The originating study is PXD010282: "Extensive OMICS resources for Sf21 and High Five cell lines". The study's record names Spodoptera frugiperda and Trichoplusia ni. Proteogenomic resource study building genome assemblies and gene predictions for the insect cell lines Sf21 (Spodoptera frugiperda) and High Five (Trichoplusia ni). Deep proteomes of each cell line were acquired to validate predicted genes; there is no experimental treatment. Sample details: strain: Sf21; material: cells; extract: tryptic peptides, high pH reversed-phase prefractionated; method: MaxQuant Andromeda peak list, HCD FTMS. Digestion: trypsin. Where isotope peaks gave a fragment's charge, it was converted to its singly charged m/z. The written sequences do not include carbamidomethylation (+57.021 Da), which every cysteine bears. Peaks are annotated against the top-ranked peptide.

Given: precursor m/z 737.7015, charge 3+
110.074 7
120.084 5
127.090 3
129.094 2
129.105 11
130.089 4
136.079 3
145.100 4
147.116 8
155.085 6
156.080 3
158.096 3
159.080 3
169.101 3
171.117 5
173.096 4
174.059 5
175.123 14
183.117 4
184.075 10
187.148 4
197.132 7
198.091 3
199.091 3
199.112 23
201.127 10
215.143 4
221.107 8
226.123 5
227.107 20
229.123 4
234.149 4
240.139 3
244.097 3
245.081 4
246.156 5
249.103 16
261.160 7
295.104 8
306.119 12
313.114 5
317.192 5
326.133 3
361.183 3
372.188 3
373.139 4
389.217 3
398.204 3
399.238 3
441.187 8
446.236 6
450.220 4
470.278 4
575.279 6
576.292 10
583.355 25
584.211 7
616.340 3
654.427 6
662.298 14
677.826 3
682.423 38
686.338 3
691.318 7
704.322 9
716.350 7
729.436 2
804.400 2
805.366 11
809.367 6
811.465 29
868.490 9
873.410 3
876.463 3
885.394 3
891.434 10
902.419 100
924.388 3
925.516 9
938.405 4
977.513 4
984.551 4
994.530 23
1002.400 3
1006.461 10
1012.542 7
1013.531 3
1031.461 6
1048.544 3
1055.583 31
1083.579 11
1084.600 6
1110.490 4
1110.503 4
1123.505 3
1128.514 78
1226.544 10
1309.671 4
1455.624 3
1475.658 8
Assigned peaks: 246.16 = y2+ +AR, 317.19 = y3+ +A, 446.24 = y4+ +E, 575.28 = y5+ +E, 704.32 = y6+ +E, 805.37 = y7+ +T, 902.42 = y8+ +P, 1031.46 = y9+ +E, 1128.51 = y10+ +P, 399.24 = b3+ +RLE, 470.28 = b4+ +A, 583.36 = b5+ +L, 682.42 = b6+ +V, 811.47 = b7+ +E, 868.49 = b8+ +G, 925.52 = b9+ +G, 1012.54 = b10+ +S, 1083.58 = b11+ +A, 1309.67 = b13+ +PE, 885.39 = y8-NH3+, 1110.50 = y10-H2O+, 994.53 = b10-H2O+, 654.43 = a6+, 984.55 = a10+, 1055.58 = a11+
ID: RLEALVEGGSAPEPTEEEAAR
ID confidence: high, 99%
Modifications: none
Molecular formula: C92H151N27O36
Share of listed intensity explained: 50%
Bonds covered: 17 of 20
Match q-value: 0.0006
Measured neutral mass: 2210.083 Da
Stretches of unproven order: R1-E3, A20-R21